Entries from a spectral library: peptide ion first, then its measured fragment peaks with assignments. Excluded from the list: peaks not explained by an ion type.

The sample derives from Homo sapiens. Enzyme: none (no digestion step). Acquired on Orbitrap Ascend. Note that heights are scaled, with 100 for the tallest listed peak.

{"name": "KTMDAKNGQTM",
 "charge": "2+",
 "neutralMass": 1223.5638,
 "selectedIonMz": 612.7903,
 "msms": {"230.150": [2, "b2"], "251.106": [4, "y2"], "476.216": [3, "b4"], "487.739": [2, "b9++"], "533.207": [1, "y5-NH3"], "538.262": [1, "b10++"], "547.263": [4, "b5"], "675.347": [1, "b6"], "678.325": [2, "y6"], "749.362": [6, "y7"], "846.388": [1, "y8-H2O"], "864.388": [6, "y8"], "974.470": [3, "b9"], "995.433": [9, "y9"], "1057.508": [6, "b10-H2O"], "1078.464": [3, "y10-H2O"], "1079.446": [2, "y10-NH3"], "1096.477": [10, "y10"], "1224.572": [100, "prec"]}}
Chance of being right: 99%

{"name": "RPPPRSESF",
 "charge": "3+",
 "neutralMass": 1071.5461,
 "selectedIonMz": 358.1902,
 "msms": {"120.081": [96, "imm F"], "166.086": [24, "y1"], "254.161": [22, "b2"], "346.205": [6, "b6++"], "722.351": [9, "y6"], "792.446": [45, "a7"], "820.442": [76, "b7"], "879.480": [100, "a8"], "889.460": [47, "b8-H2O"], "907.476": [54, "b8"]}}
Chance of being right: 99%